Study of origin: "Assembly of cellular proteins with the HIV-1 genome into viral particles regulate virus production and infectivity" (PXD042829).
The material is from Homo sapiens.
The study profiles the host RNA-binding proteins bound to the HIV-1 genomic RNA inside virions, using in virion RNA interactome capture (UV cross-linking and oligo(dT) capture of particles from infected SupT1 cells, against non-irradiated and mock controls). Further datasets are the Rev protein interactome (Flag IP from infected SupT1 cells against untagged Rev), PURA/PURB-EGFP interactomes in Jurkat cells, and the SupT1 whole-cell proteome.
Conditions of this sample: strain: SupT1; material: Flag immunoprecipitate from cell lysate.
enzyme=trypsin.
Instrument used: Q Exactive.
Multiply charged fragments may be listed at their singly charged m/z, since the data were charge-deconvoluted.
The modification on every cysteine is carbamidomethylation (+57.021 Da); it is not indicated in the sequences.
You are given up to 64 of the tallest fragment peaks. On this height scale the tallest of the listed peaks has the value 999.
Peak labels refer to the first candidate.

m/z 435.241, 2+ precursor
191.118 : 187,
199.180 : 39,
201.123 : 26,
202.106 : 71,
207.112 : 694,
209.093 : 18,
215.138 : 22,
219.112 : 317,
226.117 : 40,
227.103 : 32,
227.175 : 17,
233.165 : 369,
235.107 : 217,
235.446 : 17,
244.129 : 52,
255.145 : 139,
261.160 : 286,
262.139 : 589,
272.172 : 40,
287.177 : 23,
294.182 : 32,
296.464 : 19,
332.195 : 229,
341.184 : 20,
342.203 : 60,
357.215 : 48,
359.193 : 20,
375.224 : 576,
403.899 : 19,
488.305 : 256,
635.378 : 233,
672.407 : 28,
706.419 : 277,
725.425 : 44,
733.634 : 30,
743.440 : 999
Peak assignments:
y2 +DK: 262.139
y3 +L: 375.224
y4 +L: 488.305
y5 +F: 635.378
y6 +A: 706.419
b2 +YA: 235.107
y2-H2O: 244.129
y3-H2O: 357.215
a2: 207.112
int AF-CO: 191.118
int LL-CO: 199.180
int AF: 219.112
int LL: 227.175
int FL-CO: 233.165
int FL: 261.160
int AFL: 332.195
int LLD: 342.203
Best match: YAFLLDK
Est. probability: 0.99
Other contenders: none found
Chemical formula: C43H64N8O11 | Calculated monoisotopic mass: 868.4695 Da | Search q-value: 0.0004 | Source protein: Proto-oncogene vav (VAV1, P15498) | Order not shown by the fragments: D6-K7